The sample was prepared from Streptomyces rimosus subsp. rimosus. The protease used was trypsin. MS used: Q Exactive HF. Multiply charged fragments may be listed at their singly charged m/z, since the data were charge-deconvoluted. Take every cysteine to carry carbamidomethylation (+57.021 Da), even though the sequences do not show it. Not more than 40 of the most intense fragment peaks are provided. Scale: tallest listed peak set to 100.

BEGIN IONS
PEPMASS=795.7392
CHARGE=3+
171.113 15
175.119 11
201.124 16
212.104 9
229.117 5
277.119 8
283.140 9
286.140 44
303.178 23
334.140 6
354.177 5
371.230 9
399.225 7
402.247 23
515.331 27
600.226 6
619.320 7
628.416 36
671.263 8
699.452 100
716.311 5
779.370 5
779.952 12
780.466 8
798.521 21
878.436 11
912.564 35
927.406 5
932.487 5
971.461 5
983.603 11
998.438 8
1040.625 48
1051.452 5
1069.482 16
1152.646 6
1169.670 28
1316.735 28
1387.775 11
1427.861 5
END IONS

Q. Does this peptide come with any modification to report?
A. None to report.

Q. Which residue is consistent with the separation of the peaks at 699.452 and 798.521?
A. Here the gap is 99.069, a match for valine (V) with its residue mass of 99.068.

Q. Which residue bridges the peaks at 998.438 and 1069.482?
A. The peaks are 71.044 apart, matching alanine (A) with residue mass 71.037.

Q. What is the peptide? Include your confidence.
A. GIDISDDPNAAFEGANVALLVGAR 99%

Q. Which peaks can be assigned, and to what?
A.
  699.452 y7+
  1040.625 y11+
  286.140 b3+
  628.416 y6+
  912.564 y9+
  1169.670 y12+
  1316.735 y13+
  515.331 y5+
  303.178 y3+
  402.247 y4+
  798.521 y8+
  201.124 IS internal
  1069.482 b11+
  171.113 b2+
  1387.775 y14+
  175.119 y1+
  983.603 y10+
  212.104 PN internal
  371.230 a4+
  283.140 PNA internal
  277.119 FE internal
  998.438 b10+
  399.225 b4+
  334.140 FEG internal
  1152.646 y12-NH3+
  716.311 b7+
  229.117 ID internal
  354.177 PNAA internal
  927.406 b9+

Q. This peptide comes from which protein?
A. Malate dehydrogenase (mdh1, A0ABY3Z0G5), residues 68 to 91.

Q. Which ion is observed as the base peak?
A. m/z: 699.452 | Ion: y7+ | Description: the last 7 residues (ALLVGAR), charge 1+

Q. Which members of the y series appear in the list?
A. y1, y3, y4, y5, y6, y7, y8, y9, y10, y11, y12, y13 and y14.

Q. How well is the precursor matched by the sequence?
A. -0.6 ppm, based on a calculated m/z of 795.7397.